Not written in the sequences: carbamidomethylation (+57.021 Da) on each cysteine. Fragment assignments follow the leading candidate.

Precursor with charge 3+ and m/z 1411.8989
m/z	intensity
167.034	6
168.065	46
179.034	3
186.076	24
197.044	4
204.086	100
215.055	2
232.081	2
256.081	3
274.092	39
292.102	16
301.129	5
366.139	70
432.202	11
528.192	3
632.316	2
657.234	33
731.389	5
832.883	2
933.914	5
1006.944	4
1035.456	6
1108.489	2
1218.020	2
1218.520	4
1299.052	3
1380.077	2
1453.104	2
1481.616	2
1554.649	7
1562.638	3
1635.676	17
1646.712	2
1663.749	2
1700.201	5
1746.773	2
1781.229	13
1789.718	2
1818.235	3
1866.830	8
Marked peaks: y3 432.202, y5 632.316, y6 731.389, b2 301.129, oxonium HexNAc-2H2O 168.065, oxonium HexNAc-H2O 186.076, oxonium HexNAc 204.086, oxonium NeuAc-H2O 274.092, oxonium NeuAc 292.102, oxonium HexHexNAc 366.139, oxonium Hex2HexNAc 528.192, oxonium HexHexNAcNeuAc 657.234, Y1++ 933.914, Y2++ 1035.456, Y0 1663.749, Y1 1866.830
Match: HYTNSSQDVTVPCR with an N-glycan of about 2570 Da, composition not settled
Est. probability: 90%
Observed mass: 4232.675 Da

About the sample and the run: Sample details: material: plasma. The proteins underwent trypsin digestion. Fragmentation type: HCD.